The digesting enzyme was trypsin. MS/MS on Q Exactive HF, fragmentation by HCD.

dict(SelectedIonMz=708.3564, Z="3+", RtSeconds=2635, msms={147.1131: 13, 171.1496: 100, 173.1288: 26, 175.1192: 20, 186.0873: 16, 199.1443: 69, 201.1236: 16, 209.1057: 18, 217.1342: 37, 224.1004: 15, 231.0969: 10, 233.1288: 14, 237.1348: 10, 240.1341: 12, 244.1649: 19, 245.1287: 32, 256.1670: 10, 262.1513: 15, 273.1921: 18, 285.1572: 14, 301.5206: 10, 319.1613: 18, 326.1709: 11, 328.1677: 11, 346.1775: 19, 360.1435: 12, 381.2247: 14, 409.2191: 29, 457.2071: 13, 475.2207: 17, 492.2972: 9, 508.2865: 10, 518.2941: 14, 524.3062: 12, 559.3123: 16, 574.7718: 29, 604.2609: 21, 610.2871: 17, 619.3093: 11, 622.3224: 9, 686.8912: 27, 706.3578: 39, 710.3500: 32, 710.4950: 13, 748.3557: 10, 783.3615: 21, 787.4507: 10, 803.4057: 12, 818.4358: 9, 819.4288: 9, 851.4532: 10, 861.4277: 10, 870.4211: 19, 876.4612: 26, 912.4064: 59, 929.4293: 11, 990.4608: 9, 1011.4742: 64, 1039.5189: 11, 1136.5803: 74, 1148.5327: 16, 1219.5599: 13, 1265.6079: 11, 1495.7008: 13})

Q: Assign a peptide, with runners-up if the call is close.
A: VVGQPFTEEPYGIGMAKGDK - confident, 99%

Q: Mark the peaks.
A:
147.1131,y1
171.1496,a2
199.1443,b2
256.1670,b3
285.1572,int(VGQ)
319.1613,y3
328.1677,int(PFT-H2O)
346.1775,int(PFT)
360.1435,int(TEE)
475.2207,int(PFTE)
518.2941,y5
604.2609,int(PFTEE)
706.3578,y7
748.3557,y14^2
819.4288,y8
861.4277,y16-H2O^2
870.4211,y16^2
876.4612,y9
1039.5189,y10
1136.5803,y11
1265.6079,y12
1495.7008,y14

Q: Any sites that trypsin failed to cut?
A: The enzyme failed to cut after K17, giving a count of 1.

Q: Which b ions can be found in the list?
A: b2 and b3.